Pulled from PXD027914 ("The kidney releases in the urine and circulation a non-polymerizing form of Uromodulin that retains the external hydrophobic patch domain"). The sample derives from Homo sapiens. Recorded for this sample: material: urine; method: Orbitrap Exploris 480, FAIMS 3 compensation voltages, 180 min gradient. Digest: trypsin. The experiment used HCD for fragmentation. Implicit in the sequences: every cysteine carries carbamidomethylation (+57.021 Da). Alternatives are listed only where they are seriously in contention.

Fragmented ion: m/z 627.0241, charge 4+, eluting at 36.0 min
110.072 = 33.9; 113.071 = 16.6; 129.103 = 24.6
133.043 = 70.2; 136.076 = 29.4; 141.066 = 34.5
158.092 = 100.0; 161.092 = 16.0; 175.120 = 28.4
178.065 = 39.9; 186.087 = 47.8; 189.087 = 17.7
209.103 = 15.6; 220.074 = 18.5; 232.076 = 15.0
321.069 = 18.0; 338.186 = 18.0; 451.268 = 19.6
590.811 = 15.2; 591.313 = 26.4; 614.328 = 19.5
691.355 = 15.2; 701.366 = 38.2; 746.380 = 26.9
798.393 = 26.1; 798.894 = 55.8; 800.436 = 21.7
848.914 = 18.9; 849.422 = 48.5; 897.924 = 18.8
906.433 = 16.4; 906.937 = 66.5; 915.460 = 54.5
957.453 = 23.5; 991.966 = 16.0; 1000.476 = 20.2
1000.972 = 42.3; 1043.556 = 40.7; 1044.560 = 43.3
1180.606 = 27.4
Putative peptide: NACCSTN[+0.9840]TSQEAHKDVSYLYR
Posterior probability: 65%
Close rivals: NACCSTNTSQ[+0.9840]EAHKDVSYLYR - 25%
The doubt is over which residue is modified.
Source protein: Folate receptor alpha (FOLR1, P15328)
Taxon: Homo sapiens
Precursor neutral mass: 2504.067 Da
Peak assignments under the best match: {"158.092": "a(2)", "133.043": "immonium C(cam)", "915.460": "y(7)", "186.087": "b(2)", "1044.560": "y(8) M+1", "1000.972": "y(17)(2+) M+1", "1043.556": "y(8)", "701.366": "y(5)", "110.072": "immonium H", "136.076": "immonium Y", "175.120": "y(1)", "1180.606": "y(9)", "798.393": "y(13)(2+)", "800.436": "y(6)", "1000.476": "y(17)(2+)", "451.268": "y(3)", "614.328": "y(4)", "848.914": "y(14)(2+)", "897.924": "y(15)-NH3(2+)", "338.186": "y(2)", "321.069": "int. CC", "189.087": "int. ST", "906.433": "y(15)(2+)", "161.092": "int. ST-CO", "991.966": "y(17)-NH3(2+)", "209.103": "int. AH", "590.811": "y(9)(2+)", "232.076": "int. AC"}